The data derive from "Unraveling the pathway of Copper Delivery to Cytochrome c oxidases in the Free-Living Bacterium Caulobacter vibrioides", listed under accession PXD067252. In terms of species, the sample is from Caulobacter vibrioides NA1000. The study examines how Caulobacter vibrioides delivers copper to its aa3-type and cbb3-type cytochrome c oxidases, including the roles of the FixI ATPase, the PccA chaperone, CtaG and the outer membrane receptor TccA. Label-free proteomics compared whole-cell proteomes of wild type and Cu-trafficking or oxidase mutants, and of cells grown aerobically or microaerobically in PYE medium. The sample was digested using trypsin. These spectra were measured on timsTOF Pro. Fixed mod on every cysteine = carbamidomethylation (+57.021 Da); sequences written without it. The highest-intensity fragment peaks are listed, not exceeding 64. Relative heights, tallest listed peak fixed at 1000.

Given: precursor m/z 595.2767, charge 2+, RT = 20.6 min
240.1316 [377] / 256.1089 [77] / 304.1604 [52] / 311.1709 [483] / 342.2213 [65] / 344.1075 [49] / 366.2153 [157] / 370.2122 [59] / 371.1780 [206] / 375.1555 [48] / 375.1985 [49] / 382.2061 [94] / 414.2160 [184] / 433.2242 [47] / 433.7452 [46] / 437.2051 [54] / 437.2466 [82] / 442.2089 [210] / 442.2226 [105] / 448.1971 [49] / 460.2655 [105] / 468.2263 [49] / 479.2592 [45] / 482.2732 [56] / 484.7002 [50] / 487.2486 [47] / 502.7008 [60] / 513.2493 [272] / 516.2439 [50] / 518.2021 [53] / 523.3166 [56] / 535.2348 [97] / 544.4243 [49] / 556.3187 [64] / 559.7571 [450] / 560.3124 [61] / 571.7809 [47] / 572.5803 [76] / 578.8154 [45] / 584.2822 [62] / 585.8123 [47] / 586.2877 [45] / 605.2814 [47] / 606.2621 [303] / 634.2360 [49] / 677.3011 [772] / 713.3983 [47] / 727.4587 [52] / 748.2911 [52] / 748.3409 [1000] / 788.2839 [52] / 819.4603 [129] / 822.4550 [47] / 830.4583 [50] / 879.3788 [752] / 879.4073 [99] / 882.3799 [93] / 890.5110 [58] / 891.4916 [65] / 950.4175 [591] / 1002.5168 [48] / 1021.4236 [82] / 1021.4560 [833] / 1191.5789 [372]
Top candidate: APAAMAAACAER
Match probability: 99%
PTMs: only the fixed ones
Formula: C47H80N16O16S2
Precursor mass error: +0.7 ppm
Explained intensity: 66%
Bond coverage: 10 of 11
Stretches of unproven order: E11-R12
Labelled peaks:
mz,ion
304.1604,y2
375.1985,y3
535.2348,y4
606.2621,y5
677.3011,y6
748.3409,y7
879.3788,y8
950.4175,y9
1021.4560,y10
559.7571,y11²⁺
240.1316,b3
311.1709,b4
442.2089,b5
513.2493,b6
584.2822,b7
518.2021,y4-NH3
414.2160,a5